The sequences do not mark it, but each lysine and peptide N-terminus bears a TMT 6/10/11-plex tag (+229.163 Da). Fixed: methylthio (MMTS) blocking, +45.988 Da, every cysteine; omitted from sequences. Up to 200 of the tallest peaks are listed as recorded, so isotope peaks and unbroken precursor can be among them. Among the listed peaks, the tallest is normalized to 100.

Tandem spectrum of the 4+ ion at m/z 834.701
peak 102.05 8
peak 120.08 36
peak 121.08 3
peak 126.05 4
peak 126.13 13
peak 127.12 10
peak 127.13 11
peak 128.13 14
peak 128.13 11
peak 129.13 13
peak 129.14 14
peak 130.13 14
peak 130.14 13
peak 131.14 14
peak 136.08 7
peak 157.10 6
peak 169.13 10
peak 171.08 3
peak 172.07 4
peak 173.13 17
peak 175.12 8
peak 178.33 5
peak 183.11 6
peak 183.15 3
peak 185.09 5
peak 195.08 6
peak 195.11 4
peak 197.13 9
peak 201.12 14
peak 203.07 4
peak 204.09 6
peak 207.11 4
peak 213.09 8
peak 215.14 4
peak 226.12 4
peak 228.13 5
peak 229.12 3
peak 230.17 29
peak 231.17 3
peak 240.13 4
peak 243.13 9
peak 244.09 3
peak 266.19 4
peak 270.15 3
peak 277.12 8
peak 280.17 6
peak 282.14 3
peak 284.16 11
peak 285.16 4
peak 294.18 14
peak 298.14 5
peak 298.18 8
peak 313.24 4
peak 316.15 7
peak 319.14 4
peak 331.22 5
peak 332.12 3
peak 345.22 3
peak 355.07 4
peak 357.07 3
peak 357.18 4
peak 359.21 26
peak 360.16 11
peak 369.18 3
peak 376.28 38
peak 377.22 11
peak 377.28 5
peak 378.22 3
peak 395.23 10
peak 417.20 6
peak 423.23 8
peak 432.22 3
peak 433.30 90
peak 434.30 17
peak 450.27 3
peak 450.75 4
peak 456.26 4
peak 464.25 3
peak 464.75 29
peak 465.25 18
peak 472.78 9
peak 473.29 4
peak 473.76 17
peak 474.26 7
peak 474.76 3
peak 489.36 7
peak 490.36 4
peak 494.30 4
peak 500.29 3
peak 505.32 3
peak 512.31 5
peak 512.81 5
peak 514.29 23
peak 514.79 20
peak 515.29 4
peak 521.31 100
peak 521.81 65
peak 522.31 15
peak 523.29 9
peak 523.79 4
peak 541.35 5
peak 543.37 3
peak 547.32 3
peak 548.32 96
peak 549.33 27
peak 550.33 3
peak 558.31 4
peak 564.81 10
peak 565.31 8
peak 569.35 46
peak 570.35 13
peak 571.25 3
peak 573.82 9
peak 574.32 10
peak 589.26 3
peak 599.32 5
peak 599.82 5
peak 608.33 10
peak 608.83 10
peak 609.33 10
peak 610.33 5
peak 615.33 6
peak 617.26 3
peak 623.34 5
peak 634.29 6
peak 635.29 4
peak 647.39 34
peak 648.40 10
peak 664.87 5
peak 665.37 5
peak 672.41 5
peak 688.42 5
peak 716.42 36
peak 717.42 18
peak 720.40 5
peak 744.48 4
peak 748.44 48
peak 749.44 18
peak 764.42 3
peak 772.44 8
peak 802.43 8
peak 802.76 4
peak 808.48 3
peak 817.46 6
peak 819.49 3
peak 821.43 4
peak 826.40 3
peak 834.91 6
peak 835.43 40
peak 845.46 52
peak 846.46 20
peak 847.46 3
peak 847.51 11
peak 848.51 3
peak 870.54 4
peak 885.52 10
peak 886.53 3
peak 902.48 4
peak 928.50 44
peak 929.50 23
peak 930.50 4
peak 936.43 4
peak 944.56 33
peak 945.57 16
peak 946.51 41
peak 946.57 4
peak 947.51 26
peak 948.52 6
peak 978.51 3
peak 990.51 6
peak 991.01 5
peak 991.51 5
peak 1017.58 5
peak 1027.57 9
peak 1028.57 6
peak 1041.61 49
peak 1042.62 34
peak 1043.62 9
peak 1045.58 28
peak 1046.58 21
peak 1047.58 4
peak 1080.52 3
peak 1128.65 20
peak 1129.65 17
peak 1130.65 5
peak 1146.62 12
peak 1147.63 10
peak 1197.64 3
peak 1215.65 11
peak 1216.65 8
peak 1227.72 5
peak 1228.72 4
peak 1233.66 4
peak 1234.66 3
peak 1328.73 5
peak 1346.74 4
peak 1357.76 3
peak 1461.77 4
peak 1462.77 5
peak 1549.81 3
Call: EPLFETVTSLDSFGNLEVSPPVTVN[+0.9840]GK (high, 99%)
Molecular formula: C145[13C]8H241N31[15N]2O49; Calculated monoisotopic mass: 3334.7590 Da; Share of listed intensity explained: 76%; Backbone bonds with an ion: 21 of 26; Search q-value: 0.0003; Protein: Protein-arginine deiminase type-2 (Padi2, Q08642); Residues: 404-430; Organism: Mus musculus; Residues the ladder does not order: S12-E17
Fragment matches: 102.05 (Imm-E) | 120.08 (Imm-F) | 121.08 (Imm-F iso1) | 126.13 (tag reporter) | 127.12 (tag reporter) | 127.13 (tag reporter) | 128.13 (tag reporter) | 128.13 (tag reporter) | 129.13 (tag reporter) | 129.14 (tag reporter) | 130.13 (tag reporter) | 130.14 (tag reporter) | 131.14 (tag reporter) | 157.10 (int SP-CO) | 169.13 (int PV-CO) | 172.07 (int GN) | 173.13 (int TV-CO) | 183.11 (int TV-H2O) | 185.09 (int SP) | 195.11 (int PP) | 197.13 (int PV) | 201.12 (int TV) | 203.07 (int DS) | 215.14 (int LE-CO) | 228.13 (int NL) | 229.12 (int LD) | 230.17 (cleaved tag) | 231.17 (cleaved tag iso1) | 243.13 (int LE) | 277.12 (int FE) | 280.17 (int PVT-H2O) | 282.14 (int SPP) | 284.16 (int VSP) | 285.16 (int GNL) | 294.18 (int PPV) | 298.14 (int SLD-H2O) | 298.18 (int PVT) | 316.15 (int SLD) | 319.14 (int FGN) | 331.22 (a1) | 357.18 (int NLE) | 359.21 (b1) | 376.28 (y1) | 377.28 (y1 iso1) | 395.23 (int PPVT) | 417.20 (int TSLD) | 432.22 (int FGNL) | 433.30 (y2) | 434.30 (y2 iso1) | 456.26 (b2) | 472.78 (y7++) | 473.29 (y7++ iso1) | 494.30 (int PPVTV) | 512.31 (y8-H2O++) | 512.81 (y8-H2O++ iso1) | 521.31 (y8++) | 521.81 (y8++ iso1) | 522.31 (y8++ iso2) | 541.35 (a3) | 548.32 (y3) | 549.33 (y3 iso1) | 550.33 (y3 iso2) | 569.35 (b3) | 570.35 (b3 iso1) | 609.33 (int PPVTVN[+0.9840]) | 610.33 (int PPVTVN[+0.9840] iso1) | 647.39 (y4) | 648.40 (y4 iso1) | 688.42 (a4) | 716.42 (b4) | 717.42 (b4 iso1) | 748.44 (y5) | 749.44 (y5 iso1) | 817.46 (a5) | 845.46 (b5) | 846.46 (b5 iso1) | 847.46 (b5 iso2) | 847.51 (y6) | 848.51 (y6 iso1) | 928.50 (b6-H2O) | 929.50 (b6-H2O iso1) | 930.50 (b6-H2O iso2) | 944.56 (y7) | 945.57 (y7 iso1) | 946.51 (b6) | 946.57 (y7 iso2) | 947.51 (b6 iso1) | 948.52 (b6 iso2) | 1017.58 (a7) | 1027.57 (b7-H2O) | 1028.57 (b7-H2O iso1) | 1041.61 (y8) | 1042.62 (y8 iso1) | 1043.62 (y8 iso2) | 1045.58 (b7) | 1046.58 (b7 iso1) | 1047.58 (b7 iso2) | 1128.65 (y9) | 1129.65 (y9 iso1) | 1130.65 (y9 iso2) | 1146.62 (b8) | 1147.63 (b8 iso1) | 1215.65 (b9-H2O) | 1216.65 (b9-H2O iso1) | 1227.72 (y10) | 1228.72 (y10 iso1) | 1233.66 (b9) | 1234.66 (b9 iso1) | 1328.73 (b10-H2O) | 1346.74 (b10) | 1461.77 (b11) | 1462.77 (b11 iso1)

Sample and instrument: Sample species: Mus musculus. Sample conditions: strain: C57BL/6J; material: quadriceps muscle; extract: TiO2 phosphopeptide enrichment (acetyl-lysine flow-through); sex: male; mixed groups: young, aged, aged + Corylin, pooled reference. Digested with trypsin. Measured on Orbitrap Fusion Lumos.